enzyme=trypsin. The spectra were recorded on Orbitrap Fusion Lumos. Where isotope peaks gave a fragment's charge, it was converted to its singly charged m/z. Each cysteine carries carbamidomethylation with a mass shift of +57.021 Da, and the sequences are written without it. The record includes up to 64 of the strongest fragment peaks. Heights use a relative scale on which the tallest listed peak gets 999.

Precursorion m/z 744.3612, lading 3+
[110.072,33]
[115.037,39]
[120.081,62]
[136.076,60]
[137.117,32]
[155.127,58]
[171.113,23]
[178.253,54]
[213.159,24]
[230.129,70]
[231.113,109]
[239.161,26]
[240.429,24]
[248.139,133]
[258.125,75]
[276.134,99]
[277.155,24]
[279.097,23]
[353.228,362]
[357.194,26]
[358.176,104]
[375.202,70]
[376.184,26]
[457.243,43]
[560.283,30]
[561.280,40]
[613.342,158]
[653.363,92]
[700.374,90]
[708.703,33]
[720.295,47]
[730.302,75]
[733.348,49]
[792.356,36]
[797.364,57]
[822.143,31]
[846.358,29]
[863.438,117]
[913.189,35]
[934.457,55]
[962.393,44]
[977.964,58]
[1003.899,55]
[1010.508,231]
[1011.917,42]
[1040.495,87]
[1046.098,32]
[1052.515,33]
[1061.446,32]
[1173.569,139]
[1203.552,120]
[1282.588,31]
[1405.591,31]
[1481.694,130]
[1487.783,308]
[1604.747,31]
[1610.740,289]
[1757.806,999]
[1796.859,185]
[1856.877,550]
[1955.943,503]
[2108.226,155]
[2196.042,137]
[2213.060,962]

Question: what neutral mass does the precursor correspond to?
Subtract 1.00728 from the m/z and multiply the result by 3: 2230.062 Da.

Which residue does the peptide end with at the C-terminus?
K (lysine).

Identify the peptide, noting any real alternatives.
{"QFVVFEGNHYFYSPYPTK[+8.0142]": "99%"}

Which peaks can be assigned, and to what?
1757.806 y14; 1856.877 y15; 1955.943 y16; 353.228 y3; 1610.740 y13; 1010.508 y8; 613.342 y5; 1173.569 y9; 248.139 a2; 1481.694 y12; 1203.552 b10-18; 863.438 y7; 358.176 b3-17; 276.134 b2; 700.374 y6; 1040.495 b9-18; 258.125 b2-18; 375.202 b3; 120.081 imm(F); 136.076 imm(Y); 155.127 y1; 797.364 y13-17^2; 457.243 b4-17; 110.072 imm(H); 137.117 y1-18; 376.184 VFE internal; 357.194 b3-18

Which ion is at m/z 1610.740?
The identity of the m/z 1610.740 peak is y13: the last 13 residues (EGNHYFYSPYPTK), charge 1+.

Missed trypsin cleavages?
There are none.

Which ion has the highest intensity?
Ion y14 is the peak at m/z 1757.806: the last 14 residues (FEGNHYFYSPYPTK), charge 1+.